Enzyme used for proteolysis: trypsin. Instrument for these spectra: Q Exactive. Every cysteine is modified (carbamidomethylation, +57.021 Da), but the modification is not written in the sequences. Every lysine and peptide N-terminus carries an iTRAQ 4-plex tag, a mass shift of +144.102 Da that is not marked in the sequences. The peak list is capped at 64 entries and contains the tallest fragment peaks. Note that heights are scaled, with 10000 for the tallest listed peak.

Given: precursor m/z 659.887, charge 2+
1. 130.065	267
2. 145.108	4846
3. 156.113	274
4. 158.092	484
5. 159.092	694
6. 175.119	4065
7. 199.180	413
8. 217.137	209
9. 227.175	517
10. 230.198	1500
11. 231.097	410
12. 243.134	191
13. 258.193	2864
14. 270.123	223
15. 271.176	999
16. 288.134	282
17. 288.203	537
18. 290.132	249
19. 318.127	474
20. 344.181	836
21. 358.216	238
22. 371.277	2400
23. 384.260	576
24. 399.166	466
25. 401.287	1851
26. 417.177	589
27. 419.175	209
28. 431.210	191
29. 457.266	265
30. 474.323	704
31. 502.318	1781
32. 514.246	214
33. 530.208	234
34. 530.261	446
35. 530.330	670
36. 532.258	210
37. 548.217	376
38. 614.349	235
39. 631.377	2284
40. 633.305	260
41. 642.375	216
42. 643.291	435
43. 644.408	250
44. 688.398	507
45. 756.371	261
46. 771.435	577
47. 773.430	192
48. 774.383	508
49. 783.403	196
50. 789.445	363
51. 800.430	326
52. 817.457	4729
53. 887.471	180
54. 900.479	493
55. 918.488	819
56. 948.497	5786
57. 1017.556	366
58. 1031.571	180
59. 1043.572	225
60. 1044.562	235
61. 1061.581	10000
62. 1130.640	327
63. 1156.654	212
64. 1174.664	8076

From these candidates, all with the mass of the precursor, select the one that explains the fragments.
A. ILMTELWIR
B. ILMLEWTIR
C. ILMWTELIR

C: ILMWTELIR. Per candidate, the matched b and y ions number 9 for A, 9 for B and 15 for C.

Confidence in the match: 99%
Peaks accounted for: {"175.119": "y1", "288.203": "y2", "401.287": "y3", "530.330": "y4", "631.377": "y5", "817.457": "y6", "948.497": "y7", "1061.581": "y8", "258.193": "b1", "371.277": "b2", "502.318": "b3", "688.398": "b4", "789.445": "b5", "918.488": "b6", "1031.571": "b7", "158.092": "y1-NH3", "271.176": "y2-NH3", "384.260": "y3-NH3", "614.349": "y5-NH3", "800.430": "y6-NH3", "1043.572": "y8-H2O", "1044.562": "y8-NH3", "771.435": "b5-H2O", "900.479": "b6-H2O", "230.198": "a1", "474.323": "a3", "199.180": "int LI-CO", "227.175": "int LI", "231.097": "int TE", "243.134": "int EL", "270.123": "int WT-H2O", "288.134": "int WT", "290.132": "int MW-CO", "318.127": "int MW", "344.181": "int TEL", "399.166": "int WTE-H2O", "417.177": "int WTE", "419.175": "int MWT", "431.210": "int LMW", "457.266": "int TELI", "530.261": "int WTEL", "532.258": "int LMWT", "548.217": "int MWTE", "159.092": "W immonium", "145.108": "cleaved tag"}